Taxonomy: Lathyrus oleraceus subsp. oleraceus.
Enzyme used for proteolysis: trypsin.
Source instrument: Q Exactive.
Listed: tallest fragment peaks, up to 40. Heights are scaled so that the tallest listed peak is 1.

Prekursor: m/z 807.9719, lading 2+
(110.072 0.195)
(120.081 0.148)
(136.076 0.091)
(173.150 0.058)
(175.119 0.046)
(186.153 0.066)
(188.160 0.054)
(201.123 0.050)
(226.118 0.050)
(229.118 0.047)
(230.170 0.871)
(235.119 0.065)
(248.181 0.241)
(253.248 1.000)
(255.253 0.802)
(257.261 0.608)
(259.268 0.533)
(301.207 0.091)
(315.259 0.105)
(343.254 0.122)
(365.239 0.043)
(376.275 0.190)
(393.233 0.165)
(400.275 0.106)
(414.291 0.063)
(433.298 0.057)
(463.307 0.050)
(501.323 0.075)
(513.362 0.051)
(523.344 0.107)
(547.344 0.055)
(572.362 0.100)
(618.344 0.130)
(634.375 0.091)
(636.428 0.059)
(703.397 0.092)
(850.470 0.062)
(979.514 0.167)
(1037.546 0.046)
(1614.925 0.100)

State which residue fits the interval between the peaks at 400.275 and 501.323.
With a residue mass of 101.048, threonine (T) matches the gap of 101.048.

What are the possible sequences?
(+229.16)-IGTAMFEIFK(+229.16)
Est. probability: 0.99

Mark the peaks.
120.081 = immonium F, 230.170 = tag ion, 315.259 = a1, 343.254 = b1, 376.275 = y1, 400.275 = b2, 501.323 = b3, 523.344 = y2, 572.362 = b4, 636.428 = y3, 703.397 = b5, 850.470 = b6, 979.514 = b7, 1614.925 = parent

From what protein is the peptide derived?
Succinate--CoA ligase [ADP-forming] subunit alpha, mitochondrial (KIW84_013383, A0A9D5BK66, Pisum sativum), residues 311 to 320.

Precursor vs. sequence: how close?
Compared with the calculated m/z (807.9701), the error amounts to +2.2 ppm.